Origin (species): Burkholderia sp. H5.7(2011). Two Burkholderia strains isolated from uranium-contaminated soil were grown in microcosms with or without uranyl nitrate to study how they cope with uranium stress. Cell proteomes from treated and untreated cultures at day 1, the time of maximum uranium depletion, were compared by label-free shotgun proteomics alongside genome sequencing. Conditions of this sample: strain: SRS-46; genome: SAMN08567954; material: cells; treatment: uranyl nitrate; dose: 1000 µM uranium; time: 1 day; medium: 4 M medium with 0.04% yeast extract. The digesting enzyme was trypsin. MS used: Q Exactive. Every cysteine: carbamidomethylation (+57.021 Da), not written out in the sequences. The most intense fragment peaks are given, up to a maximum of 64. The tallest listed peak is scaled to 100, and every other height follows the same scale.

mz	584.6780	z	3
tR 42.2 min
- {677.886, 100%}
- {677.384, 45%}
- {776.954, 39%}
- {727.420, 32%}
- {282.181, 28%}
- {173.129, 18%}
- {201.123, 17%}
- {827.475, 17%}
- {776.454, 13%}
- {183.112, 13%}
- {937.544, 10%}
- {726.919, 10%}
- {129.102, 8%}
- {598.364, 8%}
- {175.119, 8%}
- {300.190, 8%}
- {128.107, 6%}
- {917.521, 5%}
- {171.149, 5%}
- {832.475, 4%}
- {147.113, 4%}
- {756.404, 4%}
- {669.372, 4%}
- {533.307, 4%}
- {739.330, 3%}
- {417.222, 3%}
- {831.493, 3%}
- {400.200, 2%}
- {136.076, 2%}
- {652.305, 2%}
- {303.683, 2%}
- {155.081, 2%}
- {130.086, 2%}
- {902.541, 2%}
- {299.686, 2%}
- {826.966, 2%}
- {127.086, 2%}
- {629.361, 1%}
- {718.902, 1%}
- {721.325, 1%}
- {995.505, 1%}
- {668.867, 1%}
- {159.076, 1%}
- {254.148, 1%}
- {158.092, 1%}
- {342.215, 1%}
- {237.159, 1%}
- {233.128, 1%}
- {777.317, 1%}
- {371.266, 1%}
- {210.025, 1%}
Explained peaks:
m/z 136.08: imm. Y
m/z 158.09: y1-NH3+
m/z 173.13: a2+
m/z 175.12: y1+
m/z 183.11: b2-H2O+
m/z 201.12: b2+
m/z 282.18: b3-H2O+
m/z 299.69: y6++
m/z 300.19: b3+
m/z 342.22: y3-NH3+
m/z 417.22: int. PYR
m/z 598.36: y6+
m/z 668.87: y12-NH3++
m/z 677.38: y12++
m/z 726.92: y13++
m/z 756.40: int. PYRPLE
m/z 776.45: y14++
m/z 826.97: y15++
m/z 937.54: y9+
Peptide: VTVVPYRPLEPAALAR
Assignment confidence: confident
Formula: C81H134N22O21; Precursor mass error: +1.6 ppm; Explained intensity: 43%; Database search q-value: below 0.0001; Residues whose order the peaks leave open: P5-R7, P8-E10, P11-A15